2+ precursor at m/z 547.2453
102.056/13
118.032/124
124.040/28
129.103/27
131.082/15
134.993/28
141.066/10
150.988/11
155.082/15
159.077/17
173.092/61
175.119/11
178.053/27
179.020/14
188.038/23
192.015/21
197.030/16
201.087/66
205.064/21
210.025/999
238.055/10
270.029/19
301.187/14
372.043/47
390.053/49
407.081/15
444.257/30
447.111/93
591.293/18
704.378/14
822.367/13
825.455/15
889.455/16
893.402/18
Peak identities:
ion	m/z
y8+	822.367
y9+	893.402
b2+	201.087
a2+	173.092
imm E	102.056
Best match: AEAGAKDLGM[Oxidation]D (tentative, 55%)

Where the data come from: The biological material was derived from Ectocarpus siliculosus. Experimental condition: strain: Ec32; material: histones from isolated nuclei; extract: acid-extracted histones, SDS-PAGE gel band, protease digest. Digestion was done with trypsin. Acquisition: HCD on Q Exactive HF-X.